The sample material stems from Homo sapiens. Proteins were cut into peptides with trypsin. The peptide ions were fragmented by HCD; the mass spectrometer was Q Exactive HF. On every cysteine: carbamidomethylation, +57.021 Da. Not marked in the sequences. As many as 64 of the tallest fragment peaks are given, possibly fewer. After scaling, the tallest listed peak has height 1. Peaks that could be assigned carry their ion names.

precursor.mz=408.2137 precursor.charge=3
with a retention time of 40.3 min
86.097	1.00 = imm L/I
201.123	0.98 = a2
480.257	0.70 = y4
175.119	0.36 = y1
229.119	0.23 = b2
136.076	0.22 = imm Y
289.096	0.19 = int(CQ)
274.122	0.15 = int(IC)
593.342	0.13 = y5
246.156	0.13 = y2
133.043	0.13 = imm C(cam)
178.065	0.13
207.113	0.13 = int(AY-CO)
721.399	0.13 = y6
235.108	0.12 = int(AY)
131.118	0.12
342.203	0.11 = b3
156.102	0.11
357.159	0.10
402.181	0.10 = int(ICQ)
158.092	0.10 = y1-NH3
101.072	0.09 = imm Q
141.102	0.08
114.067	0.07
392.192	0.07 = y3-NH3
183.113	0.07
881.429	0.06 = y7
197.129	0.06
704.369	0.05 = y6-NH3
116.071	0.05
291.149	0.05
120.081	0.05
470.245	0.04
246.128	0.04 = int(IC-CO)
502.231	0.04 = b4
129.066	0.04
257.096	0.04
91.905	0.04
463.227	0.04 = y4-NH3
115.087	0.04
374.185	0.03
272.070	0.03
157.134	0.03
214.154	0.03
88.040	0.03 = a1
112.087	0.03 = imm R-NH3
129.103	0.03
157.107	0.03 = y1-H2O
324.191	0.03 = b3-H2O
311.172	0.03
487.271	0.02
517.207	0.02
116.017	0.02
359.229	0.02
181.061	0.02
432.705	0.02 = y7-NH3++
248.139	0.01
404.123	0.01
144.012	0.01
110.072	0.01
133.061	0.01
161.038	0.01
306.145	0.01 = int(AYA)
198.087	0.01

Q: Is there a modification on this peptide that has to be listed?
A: No, none to report.

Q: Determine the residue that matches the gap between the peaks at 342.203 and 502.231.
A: Subtraction gives 160.028, which matches the residue mass of cysteine (C) with carbamidomethylation (160.031).

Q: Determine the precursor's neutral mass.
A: From (m/z − 1.00728) × 3 we get 1221.619 Da.

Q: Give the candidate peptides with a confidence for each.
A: DIICQIAYAR (very strong)

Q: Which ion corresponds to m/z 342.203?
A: The ion at m/z 342.203 is b3, corresponding to the first 3 residues (DII), charge 1+.